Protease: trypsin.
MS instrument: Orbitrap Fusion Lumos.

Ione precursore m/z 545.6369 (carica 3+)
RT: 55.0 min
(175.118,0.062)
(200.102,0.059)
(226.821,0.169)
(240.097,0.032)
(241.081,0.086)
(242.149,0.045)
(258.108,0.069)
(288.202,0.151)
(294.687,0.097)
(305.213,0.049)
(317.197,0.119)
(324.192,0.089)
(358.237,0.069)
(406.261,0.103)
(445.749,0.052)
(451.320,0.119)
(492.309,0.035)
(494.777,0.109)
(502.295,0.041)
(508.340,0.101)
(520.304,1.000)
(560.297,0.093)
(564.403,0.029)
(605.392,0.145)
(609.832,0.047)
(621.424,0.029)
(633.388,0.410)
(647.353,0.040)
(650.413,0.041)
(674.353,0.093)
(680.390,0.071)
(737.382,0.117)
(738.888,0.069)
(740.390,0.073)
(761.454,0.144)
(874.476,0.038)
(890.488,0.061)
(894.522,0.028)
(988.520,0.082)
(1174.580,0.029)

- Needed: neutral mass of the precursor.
  That works out to 1633.889 Da: (m/z − 1.00728) × 3.

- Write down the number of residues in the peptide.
  Peptide length = 11 residues.

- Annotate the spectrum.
  175.118 y1
288.202 y2
647.353 y5
874.476 y7
988.520 y8
1174.580 y10
324.192 b3 2+
494.777 b6 2+
560.297 b7 2+
609.832 b8 2+
674.353 b9 2+
305.213 cleaved tag

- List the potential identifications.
  1. [+304.2071]-RADNLNMVELR, probability 0.99

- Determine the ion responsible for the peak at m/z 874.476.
  m/z 874.476 is assigned as y7, that is, the last 7 residues (LNMVELR), charge 1+.

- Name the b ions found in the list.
  b3, b6, b7, b8 and b9.

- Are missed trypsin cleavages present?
  Number missed: 1, directly after R1.